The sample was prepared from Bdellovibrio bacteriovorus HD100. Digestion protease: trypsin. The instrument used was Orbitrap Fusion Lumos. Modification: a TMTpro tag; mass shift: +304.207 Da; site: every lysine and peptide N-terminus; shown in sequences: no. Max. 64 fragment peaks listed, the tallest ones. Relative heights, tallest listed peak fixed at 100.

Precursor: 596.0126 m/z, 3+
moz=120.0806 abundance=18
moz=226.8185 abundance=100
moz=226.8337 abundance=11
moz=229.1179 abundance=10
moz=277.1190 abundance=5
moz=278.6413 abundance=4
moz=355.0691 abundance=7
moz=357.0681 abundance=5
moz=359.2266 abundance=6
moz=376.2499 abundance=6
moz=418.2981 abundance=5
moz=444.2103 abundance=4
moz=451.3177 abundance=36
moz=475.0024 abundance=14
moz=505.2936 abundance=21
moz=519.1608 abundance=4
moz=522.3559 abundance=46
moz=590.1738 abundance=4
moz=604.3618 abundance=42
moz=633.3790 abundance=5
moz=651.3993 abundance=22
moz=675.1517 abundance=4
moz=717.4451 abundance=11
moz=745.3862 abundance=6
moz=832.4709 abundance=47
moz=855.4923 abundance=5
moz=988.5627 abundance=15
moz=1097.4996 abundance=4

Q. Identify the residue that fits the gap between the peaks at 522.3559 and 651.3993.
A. It works out to 129.0434, which fits glutamate (E) (residue mass 129.0426).

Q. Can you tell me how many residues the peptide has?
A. 11 residues.

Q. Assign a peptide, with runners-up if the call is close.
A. AEVIDVGFEAK
P(correct): 99%
Alternative assignments: none close

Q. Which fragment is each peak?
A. 451.3177 -> y1 +K | 522.3559 -> y2 +A | 651.3993 -> y3 +E | 855.4923 -> y5 +GF | 376.2499 -> b1 +A | 505.2936 -> b2 +E | 604.3618 -> b3 +V | 717.4451 -> b4 +I | 832.4709 -> b5 +D | 988.5627 -> b7 +VG | 229.1179 -> int. EV | 277.1190 -> int. FE | 120.0806 -> imm. F

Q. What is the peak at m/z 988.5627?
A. m/z 988.5627 is identified as b7, representing the first 7 residues (AEVIDVG), charge 1+.

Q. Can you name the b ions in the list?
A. b1, b2, b3, b4, b5 and b7.

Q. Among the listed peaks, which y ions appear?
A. y1, y2, y3 and y5.

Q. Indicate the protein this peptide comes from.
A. MaoC family protein (maoC, Q6MPS9), residues 2 to 12.